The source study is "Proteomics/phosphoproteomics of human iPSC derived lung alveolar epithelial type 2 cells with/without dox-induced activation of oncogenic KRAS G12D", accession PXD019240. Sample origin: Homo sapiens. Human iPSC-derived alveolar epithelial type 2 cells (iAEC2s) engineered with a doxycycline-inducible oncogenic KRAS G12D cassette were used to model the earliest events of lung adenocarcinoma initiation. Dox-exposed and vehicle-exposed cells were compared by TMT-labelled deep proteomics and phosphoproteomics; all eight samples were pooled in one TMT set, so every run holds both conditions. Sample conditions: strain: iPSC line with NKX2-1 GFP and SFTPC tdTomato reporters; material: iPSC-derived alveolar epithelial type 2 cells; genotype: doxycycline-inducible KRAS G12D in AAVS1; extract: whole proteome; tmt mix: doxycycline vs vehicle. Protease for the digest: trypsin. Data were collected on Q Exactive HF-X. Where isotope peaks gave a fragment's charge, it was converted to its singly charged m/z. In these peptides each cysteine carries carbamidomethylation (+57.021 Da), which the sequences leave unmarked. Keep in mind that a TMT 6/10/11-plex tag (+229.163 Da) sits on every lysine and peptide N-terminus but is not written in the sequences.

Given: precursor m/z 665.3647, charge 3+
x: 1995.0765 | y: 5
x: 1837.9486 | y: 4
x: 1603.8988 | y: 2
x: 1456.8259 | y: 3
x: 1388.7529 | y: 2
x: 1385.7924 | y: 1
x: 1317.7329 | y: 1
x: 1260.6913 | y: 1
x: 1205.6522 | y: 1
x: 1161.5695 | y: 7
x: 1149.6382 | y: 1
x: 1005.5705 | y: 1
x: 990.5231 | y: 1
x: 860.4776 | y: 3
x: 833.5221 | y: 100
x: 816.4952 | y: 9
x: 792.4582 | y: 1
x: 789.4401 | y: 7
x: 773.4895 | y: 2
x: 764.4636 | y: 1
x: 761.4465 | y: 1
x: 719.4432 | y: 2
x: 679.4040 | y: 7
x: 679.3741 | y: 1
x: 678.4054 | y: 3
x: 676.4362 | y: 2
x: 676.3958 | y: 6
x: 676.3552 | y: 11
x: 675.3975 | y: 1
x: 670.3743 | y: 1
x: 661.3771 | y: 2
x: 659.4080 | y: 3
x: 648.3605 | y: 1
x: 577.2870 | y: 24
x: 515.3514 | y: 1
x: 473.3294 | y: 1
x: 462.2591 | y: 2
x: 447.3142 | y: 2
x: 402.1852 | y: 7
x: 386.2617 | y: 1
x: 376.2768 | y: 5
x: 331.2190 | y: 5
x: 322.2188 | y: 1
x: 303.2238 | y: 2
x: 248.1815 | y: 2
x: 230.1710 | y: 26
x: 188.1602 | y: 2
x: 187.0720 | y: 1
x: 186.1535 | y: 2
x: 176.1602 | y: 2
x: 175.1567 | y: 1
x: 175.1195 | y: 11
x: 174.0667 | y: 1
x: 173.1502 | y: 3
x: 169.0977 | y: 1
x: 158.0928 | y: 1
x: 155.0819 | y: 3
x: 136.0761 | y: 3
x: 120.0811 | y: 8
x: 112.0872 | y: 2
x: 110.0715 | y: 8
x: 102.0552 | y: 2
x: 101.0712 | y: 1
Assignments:
| m/z | ion |
|---|---|
| 175.1195 | y1 +R |
| 833.5221 | y5 |
| 1005.5705 | y7 +GD |
| 1205.6522 | y9 +AE |
| 331.2190 | b1 +T |
| 462.2591 | b2 +M |
| 577.2870 | b3 +D |
| 676.3552 | b4 +V |
| 789.4401 | b5 +I |
| 860.4776 | b6 +A |
| 1161.5695 | b9 +EGD |
| 158.0928 | y1-NH3 |
| 515.3514 | y2-NH3 |
| 719.4432 | y4-NH3 |
| 816.4952 | y5-NH3 |
| 303.2238 | a1 |
| 648.3605 | a4 |
| 761.4465 | a5 |
| 155.0819 | int(PG) |
| 187.0720 | int(EG) |
| 659.4080 | int(PGFK) |
| 102.0552 | E immonium |
| 112.0872 | R-NH3 immonium |
| 120.0811 | F immonium |
| 230.1710 | cleaved tag |
Putative peptide: TMDVIAEGDPGFKR - 99%
Modifications: only the fixed ones
Molecular formula: C82[13C]8H146N20[15N]2O26S
Bond coverage: 9 of 13
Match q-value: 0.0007
Observed mass: 1993.072 Da
Order taken from the database: G8-D9, P10-K13